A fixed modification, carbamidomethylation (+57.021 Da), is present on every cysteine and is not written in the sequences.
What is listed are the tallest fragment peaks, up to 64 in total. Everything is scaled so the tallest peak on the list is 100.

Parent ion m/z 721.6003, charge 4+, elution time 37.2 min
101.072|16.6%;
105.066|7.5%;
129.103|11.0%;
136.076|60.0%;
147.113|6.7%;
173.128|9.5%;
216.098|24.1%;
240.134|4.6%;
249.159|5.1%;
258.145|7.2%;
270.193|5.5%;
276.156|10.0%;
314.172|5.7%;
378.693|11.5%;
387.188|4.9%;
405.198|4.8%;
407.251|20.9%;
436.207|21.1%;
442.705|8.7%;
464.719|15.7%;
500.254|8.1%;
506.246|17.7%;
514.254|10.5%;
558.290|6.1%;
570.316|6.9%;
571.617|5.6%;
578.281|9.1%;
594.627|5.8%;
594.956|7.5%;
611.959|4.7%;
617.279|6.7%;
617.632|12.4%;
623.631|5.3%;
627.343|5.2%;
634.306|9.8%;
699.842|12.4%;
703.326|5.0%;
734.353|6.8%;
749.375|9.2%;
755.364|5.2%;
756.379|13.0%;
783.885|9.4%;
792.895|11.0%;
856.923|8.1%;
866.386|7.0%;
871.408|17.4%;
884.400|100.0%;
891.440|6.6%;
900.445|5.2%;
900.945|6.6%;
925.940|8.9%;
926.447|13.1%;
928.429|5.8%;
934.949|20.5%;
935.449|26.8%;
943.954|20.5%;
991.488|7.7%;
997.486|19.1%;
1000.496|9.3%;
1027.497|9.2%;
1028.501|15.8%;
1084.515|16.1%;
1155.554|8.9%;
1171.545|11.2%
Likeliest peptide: RLHYGEN(+0.98)GVQKDVSQSSIYSQTEEK
Estimated probability: 0.99
Molecular formula: C122H191N35O46
Backbone bonds with an ion: 21 of 24
From protein: Semenogelin-1 (SEMG1, P04279)
Protein positions: 297-321
Neutral mass: 2882.372 Da
Assigned peaks:
Q immonium 101.072
y_1-H2O 129.103
Y immonium 136.076
y_1 147.113
internal SQ 216.098
y_2-H2O 258.145
b_2 270.193
y_2 276.156
b_5++ 314.172
b_6++ 378.693
y_3-H2O 387.188
y_3 405.198
b_3 407.251
b_7++ 436.207
y_7++ 442.705
b_8++ 464.719
y_4 506.246
b_9++ 514.254
b_4 570.316
b_15+++ 571.617
b_10++ 578.281
y_5-NH3 617.279
b_5 627.343
y_5 634.306
b_12++ 699.842
y_6-H2O 703.326
y_13-H2O++ 734.353
b_13++ 749.375
b_6 756.379
b_14-H2O++ 783.885
b_14++ 792.895
b_15++ 856.923
y_7-H2O 866.386
b_7 871.408
y_7 884.400
b_16-H2O++ 891.440
b_16++ 900.445
b_16++ M+1 900.945
b_8 928.429
b_17-H2O++ 934.949
b_17-NH3++ 935.449
b_17++ 943.954
b_18-H2O++ 991.488
y_8 997.486
b_18++ 1000.496
b_9 1027.497
y_9 1084.515
b_10 1155.554
y_10 1171.545

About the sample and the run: The sample originates from Homo sapiens. Sample conditions: material: ejaculated spermatozoa. Digestion protease: trypsin. Fragmentation was done with HCD.